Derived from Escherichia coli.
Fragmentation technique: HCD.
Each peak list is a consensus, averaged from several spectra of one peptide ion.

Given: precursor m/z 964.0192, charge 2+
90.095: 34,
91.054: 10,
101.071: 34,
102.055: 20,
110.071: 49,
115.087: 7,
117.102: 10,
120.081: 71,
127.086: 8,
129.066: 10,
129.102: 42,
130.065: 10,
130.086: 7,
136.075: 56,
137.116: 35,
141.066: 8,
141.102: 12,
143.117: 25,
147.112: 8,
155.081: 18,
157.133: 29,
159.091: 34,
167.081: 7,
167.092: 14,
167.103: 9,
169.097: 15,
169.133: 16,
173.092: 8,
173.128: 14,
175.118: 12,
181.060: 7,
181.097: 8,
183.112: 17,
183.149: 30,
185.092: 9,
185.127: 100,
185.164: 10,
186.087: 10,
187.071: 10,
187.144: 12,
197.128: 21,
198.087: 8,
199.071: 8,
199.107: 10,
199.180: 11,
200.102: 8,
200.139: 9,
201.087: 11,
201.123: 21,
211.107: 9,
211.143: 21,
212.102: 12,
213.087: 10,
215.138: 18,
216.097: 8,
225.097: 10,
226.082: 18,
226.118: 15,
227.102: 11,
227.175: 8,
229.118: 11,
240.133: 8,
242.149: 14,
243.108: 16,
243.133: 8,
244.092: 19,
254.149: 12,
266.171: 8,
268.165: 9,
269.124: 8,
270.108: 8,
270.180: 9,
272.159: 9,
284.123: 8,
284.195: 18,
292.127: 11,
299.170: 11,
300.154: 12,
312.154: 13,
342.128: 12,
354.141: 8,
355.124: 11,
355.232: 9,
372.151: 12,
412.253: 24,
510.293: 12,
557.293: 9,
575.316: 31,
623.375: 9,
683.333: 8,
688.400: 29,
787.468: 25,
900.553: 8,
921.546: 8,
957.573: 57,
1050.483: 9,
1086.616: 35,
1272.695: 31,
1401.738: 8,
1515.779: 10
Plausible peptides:
  LAVQNEWEGLVIYGAVR(+10) - high, 99%
Modified residues: a heavy SILAC label on R17; Formula: C82[13C]6H137N19[15N]4O25; Share of listed intensity explained: 37%; Stretches of unproven order: L1-A2, A15-R17
Assignments: 101.071 -> immonium Q | 102.055 -> immonium E | 136.075 -> immonium Y | 157.133 -> a2 | 159.091 -> immonium W | 185.127 -> b2 | 270.180 -> int GLV | 284.195 -> b3 | 292.127 -> int YGA | 299.170 -> int AVQ | 300.154 -> int EGL | 354.141 -> int QNE-H2O | 355.232 -> y3 | 372.151 -> int QNE | 412.253 -> b4 | 575.316 -> y5 | 688.400 -> y6 | 787.468 -> y7 | 900.553 -> y8 | 957.573 -> y9 | 1086.616 -> y10 | 1272.695 -> y11 | 1401.738 -> y12 | 1515.779 -> b13